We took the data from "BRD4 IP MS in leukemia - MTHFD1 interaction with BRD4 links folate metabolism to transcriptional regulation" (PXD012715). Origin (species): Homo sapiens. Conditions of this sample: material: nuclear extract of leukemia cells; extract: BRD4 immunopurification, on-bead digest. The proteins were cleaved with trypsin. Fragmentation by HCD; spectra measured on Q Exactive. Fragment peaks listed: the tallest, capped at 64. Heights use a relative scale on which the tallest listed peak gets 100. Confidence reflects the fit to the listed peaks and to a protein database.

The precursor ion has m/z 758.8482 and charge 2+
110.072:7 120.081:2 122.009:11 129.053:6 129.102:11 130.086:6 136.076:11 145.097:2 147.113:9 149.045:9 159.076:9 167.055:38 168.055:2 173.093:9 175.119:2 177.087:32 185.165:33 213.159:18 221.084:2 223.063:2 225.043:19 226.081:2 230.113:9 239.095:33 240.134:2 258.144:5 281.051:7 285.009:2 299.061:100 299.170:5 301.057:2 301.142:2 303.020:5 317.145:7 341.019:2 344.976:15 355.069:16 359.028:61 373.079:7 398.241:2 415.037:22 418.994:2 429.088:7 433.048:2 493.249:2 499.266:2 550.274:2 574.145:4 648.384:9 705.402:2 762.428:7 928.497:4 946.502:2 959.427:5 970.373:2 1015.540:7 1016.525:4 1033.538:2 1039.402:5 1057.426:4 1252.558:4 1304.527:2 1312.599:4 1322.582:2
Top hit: VLGQLHGGPSSC[Methylthio]SATG, probability 99%
Modifications: methylthio (MMTS) blocking on C12
Molecular formula: C61H101N19O22S2
Precursor mass error: +0.6 ppm
Intensity explained: 26%
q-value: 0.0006
Termini: one end was not made by the enzyme
Order taken from the database: V1-L2, G3-Q4, L5-H6, P9-S10, C12-A14, T15-G16
Explained peaks: 185.165 a2 | 177.087 y2 | 213.159 b2 | 230.113 y3-H2O | 648.384 b6 | 159.076 y2-H2O | 110.072 immonium H | 1015.540 b11-H2O | 762.428 b8 | 317.145 y4-H2O | 299.170 int(LGQ) | 928.497 b10-H2O | 1016.525 b11-NH3 | 1252.558 b13-NH3 | 705.402 b7 | 1033.538 b11 | 1322.582 b14-H2O | 398.241 b4 | 1304.527 y14 | 946.502 b10